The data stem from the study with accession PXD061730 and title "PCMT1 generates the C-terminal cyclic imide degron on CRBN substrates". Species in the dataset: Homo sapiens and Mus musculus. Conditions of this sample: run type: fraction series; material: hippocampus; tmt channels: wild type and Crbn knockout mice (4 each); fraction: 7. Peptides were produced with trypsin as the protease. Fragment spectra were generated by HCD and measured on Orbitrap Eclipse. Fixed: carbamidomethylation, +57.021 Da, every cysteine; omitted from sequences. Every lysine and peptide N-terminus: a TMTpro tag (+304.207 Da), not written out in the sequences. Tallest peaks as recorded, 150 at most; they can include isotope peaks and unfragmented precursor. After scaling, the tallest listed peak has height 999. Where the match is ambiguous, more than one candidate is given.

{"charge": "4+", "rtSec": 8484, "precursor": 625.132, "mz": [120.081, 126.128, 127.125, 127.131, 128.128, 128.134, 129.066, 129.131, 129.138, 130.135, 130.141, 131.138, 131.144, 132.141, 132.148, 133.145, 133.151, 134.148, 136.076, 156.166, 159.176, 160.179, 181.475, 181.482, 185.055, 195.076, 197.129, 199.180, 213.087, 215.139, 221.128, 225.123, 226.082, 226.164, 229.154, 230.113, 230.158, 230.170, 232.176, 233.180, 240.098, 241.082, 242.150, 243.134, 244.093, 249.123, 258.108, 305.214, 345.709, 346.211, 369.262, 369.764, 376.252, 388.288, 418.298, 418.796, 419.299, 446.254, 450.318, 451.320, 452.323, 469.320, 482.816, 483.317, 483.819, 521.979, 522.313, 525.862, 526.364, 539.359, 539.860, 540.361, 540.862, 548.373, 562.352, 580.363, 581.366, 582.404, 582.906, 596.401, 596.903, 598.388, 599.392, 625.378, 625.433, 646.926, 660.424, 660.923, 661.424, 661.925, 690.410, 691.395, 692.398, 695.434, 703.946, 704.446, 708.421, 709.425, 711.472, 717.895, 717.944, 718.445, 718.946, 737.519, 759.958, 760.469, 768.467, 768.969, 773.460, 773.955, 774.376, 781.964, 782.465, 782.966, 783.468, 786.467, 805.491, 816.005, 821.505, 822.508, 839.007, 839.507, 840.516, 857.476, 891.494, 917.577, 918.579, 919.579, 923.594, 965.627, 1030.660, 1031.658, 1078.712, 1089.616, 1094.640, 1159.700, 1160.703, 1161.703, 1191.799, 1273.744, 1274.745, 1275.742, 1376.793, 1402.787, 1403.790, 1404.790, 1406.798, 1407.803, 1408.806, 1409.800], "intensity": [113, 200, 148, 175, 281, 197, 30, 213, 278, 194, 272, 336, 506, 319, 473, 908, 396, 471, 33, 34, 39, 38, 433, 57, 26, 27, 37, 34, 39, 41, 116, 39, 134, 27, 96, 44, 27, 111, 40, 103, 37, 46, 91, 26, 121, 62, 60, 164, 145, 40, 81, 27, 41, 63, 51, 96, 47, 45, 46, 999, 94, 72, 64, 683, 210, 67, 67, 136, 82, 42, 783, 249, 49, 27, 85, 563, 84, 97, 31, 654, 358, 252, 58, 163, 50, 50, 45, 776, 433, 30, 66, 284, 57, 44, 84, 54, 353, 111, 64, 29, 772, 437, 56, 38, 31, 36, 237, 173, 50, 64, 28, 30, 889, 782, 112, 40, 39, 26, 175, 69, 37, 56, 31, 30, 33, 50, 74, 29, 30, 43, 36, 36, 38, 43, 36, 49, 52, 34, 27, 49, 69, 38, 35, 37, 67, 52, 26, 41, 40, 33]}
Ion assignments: reporter ion 126.128 | reporter ion 127.125 | reporter ion 127.131 | reporter ion 128.128 | reporter ion 128.134 | reporter ion 129.131 | reporter ion 129.138 | reporter ion 130.135 | reporter ion 130.141 | reporter ion 131.138 | reporter ion 131.144 | reporter ion 132.141 | reporter ion 132.148 | reporter ion 133.145 | reporter ion 133.151 | reporter ion 134.148 | internal-EI-CO 215.139 | internal-EI-H2O 225.123 | internal-EN-H2O 226.082 | y1(2+) 226.164 | internal-QE-CO 230.113 | internal-QE-H2O 240.098 | internal-IQ 242.150 | internal-EI 243.134 | internal-EN 244.093 | internal-QE 258.108 | tag ion 305.214 | y3-H2O(2+) 345.709 | y3-H2O(2+) iso1 346.211 | b1(2+) 369.262 | b1(2+) iso1 369.764 | b2(2+) 418.796 | b2(2+) iso1 419.299 | y1 451.320 | y1 iso1 452.323 | b3(2+) 483.317 | b3(2+) iso1 483.819 | b4(2+) 539.860 | b4(2+) iso1 540.361 | b4(2+) iso2 540.862 | y2-H2O 562.352 | y2 580.363 | y2 iso1 581.366 | b5(2+) 596.401 | b5(2+) iso1 596.903 | b6(2+) 660.923 | b6(2+) iso1 661.424 | b6(2+) iso2 661.925 | y3-H2O 690.410 | y3-NH3 691.395 | y3-NH3 iso1 692.398 | y3 708.421 | y3 iso1 709.425 | b7(2+) 717.944 | b7(2+) iso1 718.445 | b7(2+) iso2 718.946 | b1 737.519 | b8-H2O(2+) 773.460 | b8-NH3(2+) 773.955 | b8(2+) 782.465 | b8(2+) iso1 782.966 | b8(2+) iso2 783.468 | y4 821.505 | y4 iso1 822.508 | b9(2+) 839.007 | b9(2+) iso1 839.507 | b3 965.627 | b4 1078.712 | b5 1191.799 | y9-NH3 1402.787
Best candidate: KVEILENEIIQEK
How sure: almost certain, 99%
Mods: only the fixed ones | Formula: C94[13C]21H196N20[15N]6O33 | Calculated monoisotopic mass: 2496.4985 Da | Share of listed intensity explained: 77% | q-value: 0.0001 | From protein: Girdin (Ccdc88a, Q5SNZ0) | Species: Mus musculus